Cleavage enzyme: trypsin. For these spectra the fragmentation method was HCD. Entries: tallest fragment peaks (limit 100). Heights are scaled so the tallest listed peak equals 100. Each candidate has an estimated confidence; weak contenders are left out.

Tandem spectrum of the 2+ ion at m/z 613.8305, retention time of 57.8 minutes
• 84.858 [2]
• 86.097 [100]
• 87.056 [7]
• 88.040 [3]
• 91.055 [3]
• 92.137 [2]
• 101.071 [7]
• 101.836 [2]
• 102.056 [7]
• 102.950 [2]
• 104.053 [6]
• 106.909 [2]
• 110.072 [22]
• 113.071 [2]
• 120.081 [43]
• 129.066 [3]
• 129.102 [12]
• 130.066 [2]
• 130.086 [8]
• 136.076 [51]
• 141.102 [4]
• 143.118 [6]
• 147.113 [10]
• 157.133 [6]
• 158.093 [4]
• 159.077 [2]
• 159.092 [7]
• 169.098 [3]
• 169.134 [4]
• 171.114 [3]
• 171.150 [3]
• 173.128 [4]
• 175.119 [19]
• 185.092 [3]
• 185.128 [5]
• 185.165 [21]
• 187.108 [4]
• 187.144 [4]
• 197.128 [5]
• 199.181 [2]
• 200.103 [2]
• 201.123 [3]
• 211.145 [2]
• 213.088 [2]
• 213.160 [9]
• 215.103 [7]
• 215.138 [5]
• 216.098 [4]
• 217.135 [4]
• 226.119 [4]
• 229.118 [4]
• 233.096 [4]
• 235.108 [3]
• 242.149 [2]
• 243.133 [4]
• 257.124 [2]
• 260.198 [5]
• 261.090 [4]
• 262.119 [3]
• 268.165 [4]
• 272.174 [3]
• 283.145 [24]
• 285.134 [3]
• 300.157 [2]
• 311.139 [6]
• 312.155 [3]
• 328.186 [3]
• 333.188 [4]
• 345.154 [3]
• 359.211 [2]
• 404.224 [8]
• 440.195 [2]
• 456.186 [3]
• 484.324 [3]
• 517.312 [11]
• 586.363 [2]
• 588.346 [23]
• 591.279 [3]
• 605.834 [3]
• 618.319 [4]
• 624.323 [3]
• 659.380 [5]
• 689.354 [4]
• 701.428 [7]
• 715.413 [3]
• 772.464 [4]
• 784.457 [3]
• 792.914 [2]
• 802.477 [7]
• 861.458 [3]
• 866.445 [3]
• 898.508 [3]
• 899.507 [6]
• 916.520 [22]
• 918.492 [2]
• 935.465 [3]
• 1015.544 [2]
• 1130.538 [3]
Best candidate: YFNTLALAGTR (99%)
Chemical formula: C56H87N15O16
Precursor mass error: +0.8 ppm
Matched intensity: 57%
Bond coverage: 8 of 10
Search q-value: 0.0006
Neutral mass: 1225.646 Da
Peptide ends: one end was not made by the enzyme
Identified fragments: 175.119 y1; 333.188 y3; 404.224 y4; 517.312 y5; 588.346 y6; 701.428 y7; 802.477 y8; 916.520 y9; 311.139 b2; 158.093 y1-NH3; 898.508 y9-H2O; 283.145 a2; 101.071 int. AG-CO; 129.066 int. AG; 157.133 int. LA-CO; 159.077 int. GT; 185.128 int. LA; 187.144 int. TL-CO; 197.128 int. TL-H2O; 215.138 int. TL; 216.098 int. NT; 242.149 int. LAG; 262.119 int. FN; 86.097 immonium L/I; 87.056 immonium N; 120.081 immonium F; 136.076 immonium Y